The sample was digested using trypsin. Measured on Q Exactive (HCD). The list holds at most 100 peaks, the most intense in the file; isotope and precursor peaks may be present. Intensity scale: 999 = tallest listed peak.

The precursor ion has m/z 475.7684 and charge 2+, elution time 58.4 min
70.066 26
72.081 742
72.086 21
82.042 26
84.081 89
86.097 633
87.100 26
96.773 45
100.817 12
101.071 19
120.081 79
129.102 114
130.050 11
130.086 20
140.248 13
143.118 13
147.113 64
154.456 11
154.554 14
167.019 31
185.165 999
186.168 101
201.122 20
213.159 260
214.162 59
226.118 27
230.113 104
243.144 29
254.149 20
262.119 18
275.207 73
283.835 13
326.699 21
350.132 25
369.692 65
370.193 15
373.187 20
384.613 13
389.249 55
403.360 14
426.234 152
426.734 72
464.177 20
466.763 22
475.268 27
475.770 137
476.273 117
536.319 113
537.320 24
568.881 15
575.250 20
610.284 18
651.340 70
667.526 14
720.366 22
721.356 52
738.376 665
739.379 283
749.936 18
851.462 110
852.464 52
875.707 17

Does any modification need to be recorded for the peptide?
No, none to report.

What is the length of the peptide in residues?
The peptide has 8 residues.

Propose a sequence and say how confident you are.
VLSDFNKK
Conf.: 99%
Runners-up: -

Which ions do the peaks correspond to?
72.081 is Imm-V, 84.081 is Imm-K-NH3, 86.097 is Imm-L/I, 87.100 is Imm-L/I isotope, 120.081 is Imm-F, 129.102 is y1-H2O, 130.086 is y1-NH3, 147.113 is y1, 185.165 is a2, 186.168 is a2 isotope, 201.122 is int(LS), 213.159 is b2, 214.162 is b2 isotope, 243.144 is int(NK), 262.119 is int(FN), 275.207 is y2, 350.132 is int(SDF), 369.692 is y6^2+, 370.193 is y6^2+ isotope, 389.249 is y3, 426.234 is y7^2+, 426.734 is y7^2+ isotope, 464.177 is int(SDFN), 466.763 is precursor-H2O^2+, 475.770 is precursor^2+, 476.273 is precursor^2+ isotope, 536.319 is y4, 537.320 is y4 isotope, 651.340 is y5, 720.366 is y6-H2O, 721.356 is y6-NH3, 738.376 is y6, 739.379 is y6 isotope, 851.462 is y7, 852.464 is y7 isotope

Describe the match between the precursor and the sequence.
The calculated m/z comes out at 475.7689, for an error of -1.1 ppm.